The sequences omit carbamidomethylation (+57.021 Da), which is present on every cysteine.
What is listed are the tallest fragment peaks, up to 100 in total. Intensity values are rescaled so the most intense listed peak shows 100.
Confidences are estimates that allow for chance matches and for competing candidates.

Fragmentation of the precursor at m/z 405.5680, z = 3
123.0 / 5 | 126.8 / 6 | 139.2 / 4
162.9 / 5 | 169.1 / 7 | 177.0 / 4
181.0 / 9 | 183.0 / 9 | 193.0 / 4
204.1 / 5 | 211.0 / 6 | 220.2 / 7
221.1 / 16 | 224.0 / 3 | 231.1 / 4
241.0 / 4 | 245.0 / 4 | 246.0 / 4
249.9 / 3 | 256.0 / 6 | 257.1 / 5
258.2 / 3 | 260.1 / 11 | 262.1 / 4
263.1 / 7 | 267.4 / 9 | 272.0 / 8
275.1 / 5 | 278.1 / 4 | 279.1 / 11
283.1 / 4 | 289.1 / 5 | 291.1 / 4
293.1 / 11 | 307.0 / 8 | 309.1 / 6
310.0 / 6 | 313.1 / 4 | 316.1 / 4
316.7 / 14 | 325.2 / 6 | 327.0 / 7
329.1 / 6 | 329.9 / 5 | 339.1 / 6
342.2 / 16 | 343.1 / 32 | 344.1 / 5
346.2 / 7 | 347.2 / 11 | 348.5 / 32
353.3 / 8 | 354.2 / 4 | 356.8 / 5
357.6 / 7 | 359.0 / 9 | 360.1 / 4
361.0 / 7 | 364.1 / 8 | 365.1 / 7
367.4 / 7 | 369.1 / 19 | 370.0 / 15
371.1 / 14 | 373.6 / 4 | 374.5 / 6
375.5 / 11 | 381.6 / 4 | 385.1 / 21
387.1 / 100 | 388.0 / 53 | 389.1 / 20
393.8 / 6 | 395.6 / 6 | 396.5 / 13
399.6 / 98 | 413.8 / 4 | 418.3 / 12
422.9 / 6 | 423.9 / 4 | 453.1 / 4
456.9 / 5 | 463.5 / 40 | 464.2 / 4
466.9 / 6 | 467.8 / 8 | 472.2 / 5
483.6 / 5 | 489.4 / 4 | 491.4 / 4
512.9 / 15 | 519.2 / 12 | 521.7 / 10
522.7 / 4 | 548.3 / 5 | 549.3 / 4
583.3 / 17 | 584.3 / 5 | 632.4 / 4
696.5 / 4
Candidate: GDVVIVLTGWR (confidence 0.98)
Elemental formula: C56H91N15O15; Monoisotopic mass: 1213.6819 Da; Error: +0.2 ppm; Taxon: Mus musculus
Fragment assignments: 181.0: y2(2+) +WR | 418.3: y3 +G | 519.2: y4 +T | 260.1: y4(2+) | 632.4: y5 +L | 316.7: y5(2+) | 521.7: y9(2+) | 583.3: b6 | 696.5: b7 +L | 348.5: b7(2+) | 343.1: y2-H2O | 584.3: b6 13C

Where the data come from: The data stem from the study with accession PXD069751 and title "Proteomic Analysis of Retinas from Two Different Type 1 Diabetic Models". Sample: Mus musculus. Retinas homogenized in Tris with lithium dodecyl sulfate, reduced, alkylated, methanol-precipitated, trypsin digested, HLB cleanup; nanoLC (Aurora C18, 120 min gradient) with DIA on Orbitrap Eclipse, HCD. Sample details: material: retina. Digested with trypsin. Which instrument and fragmentation? Orbitrap Eclipse and CID. Low-resolution MS/MS; allow 0.5 m/z on fragment masses.